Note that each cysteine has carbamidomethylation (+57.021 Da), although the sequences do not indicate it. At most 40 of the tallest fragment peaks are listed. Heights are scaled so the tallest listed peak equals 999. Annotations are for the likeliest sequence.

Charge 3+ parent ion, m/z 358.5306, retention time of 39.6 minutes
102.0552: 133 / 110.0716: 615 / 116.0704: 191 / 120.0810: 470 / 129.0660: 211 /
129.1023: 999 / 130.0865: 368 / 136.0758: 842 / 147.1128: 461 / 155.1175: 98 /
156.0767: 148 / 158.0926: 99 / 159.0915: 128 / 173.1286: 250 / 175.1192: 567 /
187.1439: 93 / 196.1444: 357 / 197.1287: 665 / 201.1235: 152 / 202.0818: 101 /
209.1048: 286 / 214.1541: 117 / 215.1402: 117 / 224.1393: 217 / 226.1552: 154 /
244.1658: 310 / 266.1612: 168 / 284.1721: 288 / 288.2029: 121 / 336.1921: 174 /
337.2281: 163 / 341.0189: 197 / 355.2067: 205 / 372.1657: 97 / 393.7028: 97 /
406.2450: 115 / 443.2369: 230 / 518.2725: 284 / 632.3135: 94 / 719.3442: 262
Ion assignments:
m/z 129.1023: y1-H2O
m/z 136.0758: imm(Y)
m/z 110.0716: imm(H)
m/z 147.1128: y1
m/z 130.0865: y1-NH3
m/z 284.1721: y2
m/z 518.2725: y4
m/z 719.3442: y6
m/z 224.1393: b2-H2O
m/z 355.2067: y3
m/z 266.1612: y2-H2O
m/z 337.2281: b3-H2O
m/z 214.1541: a2
m/z 372.1657: internal YAH
m/z 632.3135: y5
What it could be:
1) QILSNYAHK, 99%
PTMs: none | Monoisotopic mass: 1072.5665 Da | Share of listed intensity explained: 49% | Bond coverage: 6 of 8 | Observed mass: 1072.570 Da | Residues the ladder does not order: Q1-L3

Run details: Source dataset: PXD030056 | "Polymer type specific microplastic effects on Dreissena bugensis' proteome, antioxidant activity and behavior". The sample was prepared from Dreissena rostriformis bugensis. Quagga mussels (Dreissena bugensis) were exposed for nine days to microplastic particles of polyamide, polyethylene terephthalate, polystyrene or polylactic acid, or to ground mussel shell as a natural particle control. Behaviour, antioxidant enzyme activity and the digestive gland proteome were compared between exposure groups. Recorded for this sample: material: digestive gland. The protease used was trypsin. The experiment used Q Exactive HF-X as its mass spectrometer.